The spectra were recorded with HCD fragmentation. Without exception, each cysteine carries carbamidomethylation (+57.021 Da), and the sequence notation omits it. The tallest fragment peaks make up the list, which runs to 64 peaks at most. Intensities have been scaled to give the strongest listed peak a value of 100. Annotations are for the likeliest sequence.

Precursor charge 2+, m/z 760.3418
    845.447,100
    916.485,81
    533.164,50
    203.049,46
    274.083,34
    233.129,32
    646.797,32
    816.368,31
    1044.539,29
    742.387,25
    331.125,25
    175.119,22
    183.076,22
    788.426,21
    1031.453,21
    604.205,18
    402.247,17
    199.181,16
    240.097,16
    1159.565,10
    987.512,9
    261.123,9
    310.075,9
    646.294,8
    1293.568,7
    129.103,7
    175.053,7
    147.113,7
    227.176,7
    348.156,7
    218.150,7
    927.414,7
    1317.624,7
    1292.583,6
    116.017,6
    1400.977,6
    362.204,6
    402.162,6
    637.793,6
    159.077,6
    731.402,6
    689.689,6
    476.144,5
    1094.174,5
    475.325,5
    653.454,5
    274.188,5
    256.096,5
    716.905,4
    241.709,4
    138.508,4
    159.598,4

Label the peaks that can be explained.
int(AS) (159.077), a1 (175.053), y1 (175.119), b1 (203.049), b2 (274.083), y2 (274.188), int(ASDG) (331.125), y3 (402.247), b4 (476.144), b5 (533.164), b6 (604.205), y6 (731.402), y7 (788.426), y8 (845.447), y9 (916.485), y10 (987.512), y11 (1044.539), y12 (1159.565), y14 (1317.624)

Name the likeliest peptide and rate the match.
(+42.01)-CASDGAAGGSEIQVR (0.99)